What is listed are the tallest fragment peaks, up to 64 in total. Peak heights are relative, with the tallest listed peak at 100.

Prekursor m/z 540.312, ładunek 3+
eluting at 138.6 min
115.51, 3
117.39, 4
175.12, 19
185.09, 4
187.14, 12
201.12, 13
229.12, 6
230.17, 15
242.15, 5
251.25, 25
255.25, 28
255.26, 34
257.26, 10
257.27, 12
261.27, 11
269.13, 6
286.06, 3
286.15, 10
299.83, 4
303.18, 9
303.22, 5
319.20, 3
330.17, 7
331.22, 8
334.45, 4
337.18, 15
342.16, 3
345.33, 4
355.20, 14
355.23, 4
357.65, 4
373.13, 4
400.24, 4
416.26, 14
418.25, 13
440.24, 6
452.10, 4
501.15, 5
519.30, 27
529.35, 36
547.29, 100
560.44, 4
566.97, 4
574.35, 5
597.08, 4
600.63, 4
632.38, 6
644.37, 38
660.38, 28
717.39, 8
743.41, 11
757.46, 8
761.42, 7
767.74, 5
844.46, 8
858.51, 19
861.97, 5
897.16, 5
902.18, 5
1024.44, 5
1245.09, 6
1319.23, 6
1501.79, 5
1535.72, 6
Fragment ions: 175.12 -> y1 +R | 303.18 -> y2 +Q | 416.26 -> y3 +L | 529.35 -> y4 +I | 644.37 -> y5 +D | 757.46 -> y6 +L | 858.51 -> y7 +T | 331.22 -> b1 +(+229.16)-T | 418.25 -> b2 +S | 547.29 -> b3 +E | 660.38 -> b4 +L | 761.42 -> b5 +T | 286.15 -> y2-NH3 | 400.24 -> b2-H2O | 743.41 -> b5-H2O | 844.46 -> b6-H2O | 303.22 -> a1 | 519.30 -> a3 | 632.38 -> a4 | 201.12 -> int. LD-CO | 229.12 -> int. LD | 242.15 -> int. LQ | 330.17 -> int. SEL | 355.23 -> int. ILQ | 230.17 -> whole tag
Peptide call: (+229.16)-TSELTTLDILQR
How sure: 0.99
Mods: a TMT 6/10/11-plex tag on the N-terminus | Monoisotopic mass: 1617.9140 Da | Cleavages seen: 11 of 11 | Measured neutral mass: 1617.914 Da

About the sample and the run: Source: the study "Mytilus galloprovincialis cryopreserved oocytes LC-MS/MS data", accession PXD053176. The sample comes from Mytilus galloprovincialis. Digestion of the proteins employed trypsin. Data acquired on LTQ Orbitrap Elite.